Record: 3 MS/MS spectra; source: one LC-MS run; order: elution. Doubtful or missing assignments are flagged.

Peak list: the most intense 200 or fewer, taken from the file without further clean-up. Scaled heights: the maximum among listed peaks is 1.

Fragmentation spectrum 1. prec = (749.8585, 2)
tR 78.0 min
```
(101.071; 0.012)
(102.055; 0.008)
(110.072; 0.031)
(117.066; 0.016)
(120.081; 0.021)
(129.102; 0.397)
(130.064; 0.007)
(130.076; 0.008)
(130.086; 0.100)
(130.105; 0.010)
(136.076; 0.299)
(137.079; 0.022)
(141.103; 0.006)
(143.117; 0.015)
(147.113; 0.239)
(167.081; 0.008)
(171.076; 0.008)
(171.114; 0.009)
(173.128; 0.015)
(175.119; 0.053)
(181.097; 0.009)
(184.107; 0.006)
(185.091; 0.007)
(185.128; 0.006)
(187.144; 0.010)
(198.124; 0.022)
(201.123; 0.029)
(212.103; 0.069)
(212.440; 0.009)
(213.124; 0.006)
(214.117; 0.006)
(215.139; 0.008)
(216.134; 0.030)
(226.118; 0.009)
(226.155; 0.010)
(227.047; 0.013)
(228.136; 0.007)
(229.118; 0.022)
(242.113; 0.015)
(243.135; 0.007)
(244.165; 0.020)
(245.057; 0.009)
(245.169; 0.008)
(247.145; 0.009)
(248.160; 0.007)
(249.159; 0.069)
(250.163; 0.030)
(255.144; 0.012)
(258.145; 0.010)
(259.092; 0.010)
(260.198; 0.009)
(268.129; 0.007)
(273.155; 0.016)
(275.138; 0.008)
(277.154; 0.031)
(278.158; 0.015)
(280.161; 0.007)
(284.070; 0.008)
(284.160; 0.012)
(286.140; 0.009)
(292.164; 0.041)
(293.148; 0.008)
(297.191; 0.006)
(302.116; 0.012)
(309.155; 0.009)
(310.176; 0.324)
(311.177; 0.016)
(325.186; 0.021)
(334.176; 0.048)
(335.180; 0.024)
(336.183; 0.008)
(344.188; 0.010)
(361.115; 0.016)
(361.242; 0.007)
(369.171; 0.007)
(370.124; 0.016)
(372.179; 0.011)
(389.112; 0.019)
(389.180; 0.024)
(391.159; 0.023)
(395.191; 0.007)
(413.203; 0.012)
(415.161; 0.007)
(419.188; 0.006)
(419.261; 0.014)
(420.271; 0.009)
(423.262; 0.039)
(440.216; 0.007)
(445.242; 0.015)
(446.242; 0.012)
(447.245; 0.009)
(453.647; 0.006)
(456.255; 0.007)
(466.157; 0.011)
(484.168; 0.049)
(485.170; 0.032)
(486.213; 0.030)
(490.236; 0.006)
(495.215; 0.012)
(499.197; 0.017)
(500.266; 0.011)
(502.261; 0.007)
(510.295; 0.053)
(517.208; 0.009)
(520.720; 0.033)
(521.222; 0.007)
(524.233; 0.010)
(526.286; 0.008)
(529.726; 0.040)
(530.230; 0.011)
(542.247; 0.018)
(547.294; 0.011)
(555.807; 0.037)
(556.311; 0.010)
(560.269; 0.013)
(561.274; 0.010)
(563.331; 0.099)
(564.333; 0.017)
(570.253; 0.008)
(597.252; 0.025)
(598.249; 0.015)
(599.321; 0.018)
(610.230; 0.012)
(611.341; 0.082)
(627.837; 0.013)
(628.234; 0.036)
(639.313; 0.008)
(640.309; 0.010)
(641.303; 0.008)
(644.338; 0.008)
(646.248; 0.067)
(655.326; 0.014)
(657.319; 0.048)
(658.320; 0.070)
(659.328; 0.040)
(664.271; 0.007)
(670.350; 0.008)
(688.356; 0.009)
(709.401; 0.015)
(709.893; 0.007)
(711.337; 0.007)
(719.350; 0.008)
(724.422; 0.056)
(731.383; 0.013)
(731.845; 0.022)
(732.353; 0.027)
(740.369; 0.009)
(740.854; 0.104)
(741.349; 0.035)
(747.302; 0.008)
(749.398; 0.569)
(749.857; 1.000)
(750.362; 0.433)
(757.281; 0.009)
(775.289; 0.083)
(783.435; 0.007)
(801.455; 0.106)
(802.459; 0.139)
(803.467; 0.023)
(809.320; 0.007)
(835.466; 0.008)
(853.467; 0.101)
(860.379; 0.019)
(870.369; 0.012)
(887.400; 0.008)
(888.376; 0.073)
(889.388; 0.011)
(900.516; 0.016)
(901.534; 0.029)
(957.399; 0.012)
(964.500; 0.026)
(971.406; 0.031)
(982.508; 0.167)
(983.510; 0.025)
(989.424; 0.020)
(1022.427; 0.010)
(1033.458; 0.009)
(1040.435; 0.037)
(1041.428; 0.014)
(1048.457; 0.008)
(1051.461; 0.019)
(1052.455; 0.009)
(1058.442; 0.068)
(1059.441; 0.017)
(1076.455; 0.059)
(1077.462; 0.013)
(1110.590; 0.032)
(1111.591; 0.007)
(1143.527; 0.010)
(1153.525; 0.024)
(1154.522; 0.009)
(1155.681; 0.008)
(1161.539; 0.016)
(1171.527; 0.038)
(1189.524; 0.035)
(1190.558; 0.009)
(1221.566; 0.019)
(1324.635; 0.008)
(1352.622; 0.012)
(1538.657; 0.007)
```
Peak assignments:
147.113  y1
310.176  y2
423.262  y3
510.295  y4
611.341  y5
724.422  y6
853.467  y7
982.508  y8
555.807  y9 2+
599.321  y10 2+
627.837  y11 2+
245.057  b2
389.112  b4
517.208  b5
646.248  b6
775.289  b7
888.376  b8
989.424  b9
495.215  b9 2+
1076.455  b10
129.102  y1-H2O
130.086  y1-NH3
292.164  y2-H2O
293.148  y2-NH3
964.500  y8-H2O
547.294  y9-NH3 2+
227.047  b2-H2O
284.070  b3-H2O
499.197  b5-H2O
628.234  b6-H2O
757.281  b7-H2O
870.369  b8-H2O
971.406  b9-H2O
486.213  b9-H2O 2+
1058.442  b10-H2O
529.726  b10-H2O 2+
1171.527  b11-H2O
361.115  a4
747.302  a7
860.379  a8
1048.457  a10
740.854  prec-H2O 2+
749.857  prec 2+
173.128  int(SI-CO)
187.144  int(IT-CO)
198.124  int(SK-H2O)
201.123  int(SI)
215.139  int(IT)
216.134  int(SK)
243.135  int(EI)
249.159  int(IY-CO)
255.144  int(GSK-H2O)
258.145  int(KE)
259.092  int(EE)
273.155  int(GSK)
277.154  int(IY)
372.179  int(EEI)
102.055  immonium E
136.076  immonium Y
137.079  immonium Y isotope
311.177  y2 isotope
530.230  b10-H2O 2+ isotope
556.311  y9 2+ isotope
741.349  prec-H2O 2+ isotope
750.362  prec 2+ isotope
983.510  y8 isotope
1059.441  b10-H2O isotope
1077.462  b10 isotope
Likeliest peptide: C[Pyro-carbamidomethyl]TGSKEEITSIYK
Probability: 0.75

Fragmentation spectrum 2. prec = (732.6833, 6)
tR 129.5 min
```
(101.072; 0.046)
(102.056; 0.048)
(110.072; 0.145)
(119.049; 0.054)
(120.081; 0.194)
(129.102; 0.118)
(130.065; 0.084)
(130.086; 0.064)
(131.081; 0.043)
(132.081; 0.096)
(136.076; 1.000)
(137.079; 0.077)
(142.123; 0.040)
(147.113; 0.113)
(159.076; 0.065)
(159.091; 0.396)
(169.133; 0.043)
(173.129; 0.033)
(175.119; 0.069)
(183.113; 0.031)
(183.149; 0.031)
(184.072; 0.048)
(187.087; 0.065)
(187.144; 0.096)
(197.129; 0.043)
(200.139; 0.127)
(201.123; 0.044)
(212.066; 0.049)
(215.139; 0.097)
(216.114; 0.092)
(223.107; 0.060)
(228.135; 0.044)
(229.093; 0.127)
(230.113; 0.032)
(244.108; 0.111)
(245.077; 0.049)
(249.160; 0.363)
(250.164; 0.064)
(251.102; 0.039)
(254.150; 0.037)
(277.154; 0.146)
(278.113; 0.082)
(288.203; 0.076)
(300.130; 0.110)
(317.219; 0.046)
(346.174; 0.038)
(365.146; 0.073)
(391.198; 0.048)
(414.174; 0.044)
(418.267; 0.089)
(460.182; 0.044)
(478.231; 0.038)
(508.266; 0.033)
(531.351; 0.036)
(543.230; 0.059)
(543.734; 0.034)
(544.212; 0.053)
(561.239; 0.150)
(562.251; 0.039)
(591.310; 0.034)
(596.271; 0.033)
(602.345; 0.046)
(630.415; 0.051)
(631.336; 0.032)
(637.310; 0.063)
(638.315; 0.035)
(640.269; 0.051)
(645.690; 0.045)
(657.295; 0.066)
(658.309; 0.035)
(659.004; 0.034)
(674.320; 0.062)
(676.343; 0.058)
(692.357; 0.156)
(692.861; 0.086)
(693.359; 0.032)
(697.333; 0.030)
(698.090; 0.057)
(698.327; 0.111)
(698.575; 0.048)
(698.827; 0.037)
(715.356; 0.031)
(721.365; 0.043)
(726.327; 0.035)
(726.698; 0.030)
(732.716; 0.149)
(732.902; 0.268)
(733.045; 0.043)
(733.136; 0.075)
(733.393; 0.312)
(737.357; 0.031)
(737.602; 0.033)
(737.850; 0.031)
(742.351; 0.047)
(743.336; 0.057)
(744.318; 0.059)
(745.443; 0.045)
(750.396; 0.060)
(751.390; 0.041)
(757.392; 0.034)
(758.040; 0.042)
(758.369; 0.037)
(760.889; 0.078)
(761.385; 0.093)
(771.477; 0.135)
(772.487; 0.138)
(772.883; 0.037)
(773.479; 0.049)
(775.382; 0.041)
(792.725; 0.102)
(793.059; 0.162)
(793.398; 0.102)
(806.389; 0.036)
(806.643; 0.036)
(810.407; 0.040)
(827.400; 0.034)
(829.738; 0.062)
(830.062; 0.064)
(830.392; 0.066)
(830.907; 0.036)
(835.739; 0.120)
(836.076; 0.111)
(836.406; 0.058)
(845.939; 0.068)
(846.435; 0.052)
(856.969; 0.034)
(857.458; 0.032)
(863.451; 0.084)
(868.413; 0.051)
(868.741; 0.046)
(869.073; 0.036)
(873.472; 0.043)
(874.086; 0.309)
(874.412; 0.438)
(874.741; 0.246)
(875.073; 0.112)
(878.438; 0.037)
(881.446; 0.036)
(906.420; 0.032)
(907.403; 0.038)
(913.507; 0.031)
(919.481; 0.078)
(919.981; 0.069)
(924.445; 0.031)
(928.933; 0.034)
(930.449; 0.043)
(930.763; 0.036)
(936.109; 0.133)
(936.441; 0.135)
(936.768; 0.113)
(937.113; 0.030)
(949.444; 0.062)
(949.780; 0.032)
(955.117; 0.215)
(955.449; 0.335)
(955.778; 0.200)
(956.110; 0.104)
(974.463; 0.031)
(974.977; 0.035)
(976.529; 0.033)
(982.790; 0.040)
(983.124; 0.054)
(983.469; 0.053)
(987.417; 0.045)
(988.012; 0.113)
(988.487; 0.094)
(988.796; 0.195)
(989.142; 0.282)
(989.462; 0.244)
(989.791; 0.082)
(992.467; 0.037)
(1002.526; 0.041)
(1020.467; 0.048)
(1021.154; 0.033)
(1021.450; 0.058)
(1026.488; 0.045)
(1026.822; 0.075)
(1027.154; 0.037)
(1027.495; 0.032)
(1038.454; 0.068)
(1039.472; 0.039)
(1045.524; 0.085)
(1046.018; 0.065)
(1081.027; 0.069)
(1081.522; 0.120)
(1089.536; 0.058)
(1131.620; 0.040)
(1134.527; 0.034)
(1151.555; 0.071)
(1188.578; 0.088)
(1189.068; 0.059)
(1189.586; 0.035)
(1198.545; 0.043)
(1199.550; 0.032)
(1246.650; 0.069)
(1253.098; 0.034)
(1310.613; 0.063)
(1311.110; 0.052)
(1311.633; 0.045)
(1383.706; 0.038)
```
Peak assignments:
147.113  y1
317.219  y3
418.267  y4
531.351  y5
630.415  y6
745.443  y7
1131.620  y10
1246.650  y11
1383.706  y12
692.357  y12 2+
760.889  y13 2+
845.939  y15 2+
919.481  y16 2+
988.012  y17 2+
659.004  y17 3+
1045.524  y18 2+
1081.027  y19 2+
1188.578  y21 2+
792.725  y21 3+
1253.098  y22 2+
835.739  y22 3+
1310.613  y23 2+
874.086  y23 3+
936.109  y24 3+
955.117  y25 3+
988.796  y26 3+
1026.488  y27 3+
229.093  b2
300.130  b3
414.174  b4
561.239  b5
674.320  b6
1038.454  b9
1151.555  b10
129.102  y1-H2O
130.086  y1-NH3
201.123  y4-NH3 2+
212.066  b2-NH3
543.230  b5-H2O
544.212  b5-NH3
657.295  b6-NH3
743.336  b7-H2O
744.318  b7-NH3
906.420  b8-H2O
907.403  b8-NH3
1020.467  b9-H2O
1021.450  b9-NH3
1134.527  b10-NH3
131.081  int(TG-CO)
159.076  int(TG)
187.144  int(LT-CO)
197.129  int(LT-H2O)
200.139  int(NI-CO)
215.139  int(LT)
216.114  int(GW-CO)
223.107  int(SY-CO)
228.135  int(NI)
244.108  int(GW)
245.077  int(DE)
249.160  int(IY-CO)
251.102  int(SY)
277.154  int(IY)
278.113  int(YN)
365.146  int(SYN)
391.198  int(YNI)
460.182  int(TGWD)
478.231  int(LSYN)
101.072  immonium Q
102.056  immonium E
110.072  immonium H
120.081  immonium F
136.076  immonium Y
159.091  immonium W
137.079  immonium Y isotope
250.164  int(IY-CO) isotope
692.861  y12 2+ isotope
693.359  y12 2+ 2nd isotope
761.385  y13 2+ isotope
793.059  y21 3+ isotope
793.398  y21 3+ 2nd isotope
836.076  y22 3+ isotope
836.406  y22 3+ 2nd isotope
846.435  y15 2+ isotope
874.412  y23 3+ isotope
874.741  y23 3+ 2nd isotope
875.073  y23 3+ 3rd isotope
919.981  y16 2+ isotope
936.441  y24 3+ isotope
936.768  y24 3+ 2nd isotope
955.449  y25 3+ isotope
955.778  y25 3+ 2nd isotope
956.110  y25 3+ 3rd isotope
1026.822  y27 3+ isotope
1027.154  y27 3+ 2nd isotope
1027.495  y27 3+ 3rd isotope
1046.018  y18 2+ isotope
1081.522  y19 2+ isotope
1311.110  y23 2+ isotope
Likeliest peptide: NNANFLSYNIYLTGWDESQAN[Deamidated]HFAVHHDEEKDVITGLK
Probability: 0.90
Calculated mass: 4390.0567 Da | Mass error: -0.1 ppm | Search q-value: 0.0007 | Residues the ladder does not order: S7-N9, S18-Q19, A24-V25, E29-K31, G36-L37

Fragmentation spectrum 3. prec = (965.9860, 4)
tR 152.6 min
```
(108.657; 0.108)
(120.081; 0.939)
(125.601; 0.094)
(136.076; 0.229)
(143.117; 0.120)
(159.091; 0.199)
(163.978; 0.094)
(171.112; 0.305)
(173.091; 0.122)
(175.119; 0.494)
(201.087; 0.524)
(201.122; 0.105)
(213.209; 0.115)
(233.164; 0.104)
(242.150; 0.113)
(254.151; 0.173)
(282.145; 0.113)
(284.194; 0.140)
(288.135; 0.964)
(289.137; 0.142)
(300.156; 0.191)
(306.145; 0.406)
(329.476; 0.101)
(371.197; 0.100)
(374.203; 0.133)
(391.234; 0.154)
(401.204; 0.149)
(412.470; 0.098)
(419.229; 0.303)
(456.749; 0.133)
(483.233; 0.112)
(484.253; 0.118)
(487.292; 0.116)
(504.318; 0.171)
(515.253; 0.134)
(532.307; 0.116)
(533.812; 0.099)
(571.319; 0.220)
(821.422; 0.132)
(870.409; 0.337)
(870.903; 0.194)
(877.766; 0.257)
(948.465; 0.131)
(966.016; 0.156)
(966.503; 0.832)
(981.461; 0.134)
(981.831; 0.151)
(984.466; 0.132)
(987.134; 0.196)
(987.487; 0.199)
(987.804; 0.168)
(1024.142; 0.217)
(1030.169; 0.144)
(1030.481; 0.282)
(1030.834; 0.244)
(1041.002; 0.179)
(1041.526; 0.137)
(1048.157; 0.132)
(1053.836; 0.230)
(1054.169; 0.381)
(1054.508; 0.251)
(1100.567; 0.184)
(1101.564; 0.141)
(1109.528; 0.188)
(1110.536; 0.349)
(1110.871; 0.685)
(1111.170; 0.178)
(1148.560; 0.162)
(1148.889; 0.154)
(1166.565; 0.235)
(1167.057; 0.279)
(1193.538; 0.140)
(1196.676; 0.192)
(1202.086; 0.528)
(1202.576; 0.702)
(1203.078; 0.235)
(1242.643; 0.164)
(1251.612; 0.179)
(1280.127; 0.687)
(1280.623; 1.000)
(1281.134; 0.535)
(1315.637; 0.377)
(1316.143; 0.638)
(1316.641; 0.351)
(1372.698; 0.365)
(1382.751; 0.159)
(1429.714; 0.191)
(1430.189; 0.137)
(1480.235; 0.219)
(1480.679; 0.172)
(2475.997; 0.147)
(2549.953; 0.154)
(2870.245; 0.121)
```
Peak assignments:
175.119  y1
515.253  y4
456.749  y7 2+
870.409  y13 2+
984.466  y15 2+
1041.002  y16 2+
1109.528  y17 2+
1166.565  y18 2+
1202.086  y19 2+
1251.612  y20 2+
1280.127  y21 2+
1315.637  y22 2+
1429.714  y24 2+
1480.235  y25 2+
987.134  y25 3+
1030.169  y26 3+
1053.836  y27 3+
1110.536  y29 3+
306.145  b3
419.229  b4
532.307  b5
1148.560  b31 3+
288.135  b3-H2O
571.319  b6-H2O
1100.567  b11-H2O
391.234  a4
504.318  a5
143.117  int(LG-CO)
171.112  int(LG)
173.091  int(AE-CO)
201.087  int(AE)
242.150  int(QI)
282.145  int(S[Formyl]LA-H2O)
284.194  int(LLG)
300.156  int(S[Formyl]LA)
401.204  int(TS[Formyl]LA)
120.081  immonium F
136.076  immonium Y
289.137  b3-H2O isotope
1054.169  y27 3+ isotope
1054.508  y27 3+ 2nd isotope
1101.564  b11-H2O isotope
1110.871  y29 3+ isotope
1148.889  b31 3+ isotope
1167.057  y18 2+ isotope
1280.623  y21 2+ isotope
1281.134  y21 2+ 2nd isotope
1316.143  y22 2+ isotope
1316.641  y22 2+ 2nd isotope
Likeliest peptide: GTFLLGLAETS[Formyl]LAGVANHLLDC[Carbamidomethyl]FIYEDQIRPQDR
Probability: 0.70
Competing matches: GTFLLGLAET[Formyl]SLAGVANHLLDC[Carbamidomethyl]FIYEDQIRPQDR (confidence 0.15)
Same sequence; the site is what is uncertain.

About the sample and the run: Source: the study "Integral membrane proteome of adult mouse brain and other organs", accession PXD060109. The origin of the sample is Mus musculus. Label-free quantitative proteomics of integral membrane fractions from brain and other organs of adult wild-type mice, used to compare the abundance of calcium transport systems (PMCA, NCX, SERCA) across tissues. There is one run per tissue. Sample conditions: genotype: wild type; material: spleen; extract: integral membrane fraction (carbonate-extracted); time: adult. For digestion, trypsin was used.